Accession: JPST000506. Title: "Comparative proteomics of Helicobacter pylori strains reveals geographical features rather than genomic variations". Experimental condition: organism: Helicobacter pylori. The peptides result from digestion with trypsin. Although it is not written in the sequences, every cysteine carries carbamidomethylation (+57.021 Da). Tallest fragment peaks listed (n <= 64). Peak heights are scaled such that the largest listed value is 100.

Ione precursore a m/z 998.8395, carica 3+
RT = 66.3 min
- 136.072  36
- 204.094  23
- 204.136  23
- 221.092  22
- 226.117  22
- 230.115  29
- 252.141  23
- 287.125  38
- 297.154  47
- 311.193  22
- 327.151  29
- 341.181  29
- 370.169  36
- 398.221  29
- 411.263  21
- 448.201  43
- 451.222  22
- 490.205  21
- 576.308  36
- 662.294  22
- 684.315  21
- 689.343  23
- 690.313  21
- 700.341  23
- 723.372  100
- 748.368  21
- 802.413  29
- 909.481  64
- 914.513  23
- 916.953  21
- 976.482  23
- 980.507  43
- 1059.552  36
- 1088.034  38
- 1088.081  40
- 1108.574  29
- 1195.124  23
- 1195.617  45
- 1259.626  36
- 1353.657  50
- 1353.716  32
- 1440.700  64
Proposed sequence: YGVSAQTIGSVVSSAFSGTSQASVFKEDGK
Match confidence: 0.90
Also possible: n/a
Mods: none
Elemental formula: C130H204N34O47
Calculated mass: 2993.4618 Da
Precursor error: +11.6 ppm
Intensity explained: 51%
Backbone bonds with an ion: 14 of 29
Observed mass: 2993.497 Da
Residues whose order the peaks leave open: Y1-G2, V3-Q6, T7-I8, G9-V12, S13-F16, G18-T19, S23-V24, E27-D28, G29-K30
Marked peaks: y2 = 204.136, b2 = 221.092, internal-QT = 230.115, y4 = 448.201, y5 = 576.308, b7-18 = 689.343, b7-17 = 690.313, y6 = 723.372, b8-18 = 802.413, y8 = 909.481, y18^2 = 916.953, y9 = 980.507, y22^2 = 1088.034, y10 = 1108.574, y24^2 = 1195.124, y11 = 1195.617, y13 = 1353.657, y14 = 1440.700